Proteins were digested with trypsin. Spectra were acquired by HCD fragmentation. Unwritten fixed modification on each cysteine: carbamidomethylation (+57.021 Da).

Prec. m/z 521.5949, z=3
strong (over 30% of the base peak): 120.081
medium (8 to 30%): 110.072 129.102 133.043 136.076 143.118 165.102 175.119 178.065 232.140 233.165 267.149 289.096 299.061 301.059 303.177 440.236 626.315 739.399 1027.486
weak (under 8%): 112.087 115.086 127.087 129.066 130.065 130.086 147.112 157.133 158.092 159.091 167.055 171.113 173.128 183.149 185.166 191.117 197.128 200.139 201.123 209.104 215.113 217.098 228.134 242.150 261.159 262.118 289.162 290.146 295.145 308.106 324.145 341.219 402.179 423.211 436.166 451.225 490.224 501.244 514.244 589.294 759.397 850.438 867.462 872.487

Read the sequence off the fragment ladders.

Converting the precursor at m/z 521.5949 (3+) to neutral mass gives 1561.763 Da.

y ions in order from the C-terminus, measured from water plus a proton (19.018):
y1 175.119: +156.101 = R
y2 232.140: +57.021 = G
y3 303.177: +71.037 = A
y4 440.236: +137.059 = H
y5 626.315: +186.079 = W
y6 739.399: +113.084 = L/I
y7 867.462: +128.063 = Q
y8 1027.486: +160.024 = C(+57.02)
Last y ion to whole peptide (MH+): 535.28 = residues not identified by this step

b ladder as read from the N-terminus, with a proton (1.007) as the base:
b? 129.066: +128.059 = a gap consistent with Q, or A + G
b? 242.150: +113.084 = L/I

Given the precursor mass, the b ion at 242.150 and the y ion at 1027.486 break bonds that are 294.14 apart: a mass that would fit F + F

Together the steps give <128.059>L<294.14>CQLWHAGR, with each open stretch written as its mass. L = Leu or Ile.

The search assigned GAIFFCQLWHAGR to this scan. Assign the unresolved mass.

GA accounts for the 128.059 gap (calc. 128.059).
FF accounts for the 294.14 gap (calc. 294.137).
Whole peptide: calculated 1561.761 Da, measured 1561.763.

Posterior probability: 0.99
Ion assignments:
- 175.119: y(1)
- 232.140: y(2)
- 303.177: y(3)
- 440.236: y(4)
- 626.315: y(5)
- 739.399: y(6)
- 867.462: y(7)
- 1027.486: y(8)
- 514.244: y(8)++
- 129.066: b(2)
- 242.150: b(3)
- 158.092: y(1)-NH3
- 215.113: y(2)-NH3
- 423.211: y(4)-NH3
- 850.438: y(7)-NH3
- 209.104: internal-HA
- 233.165: internal-IF-CO
- 261.159: internal-IF
- 267.149: internal-FF-CO
- 289.096: internal-CQ
- 295.145: internal-FF
- 308.106: internal-FC
- 324.145: internal-WH
- 402.179: internal-CQL
- 436.166: internal-FCQ
- 110.072: imm(H)
- 112.087: imm(R-NH3)
- 120.081: imm(F)
- 133.043: imm(C(cam))
- 159.091: imm(W)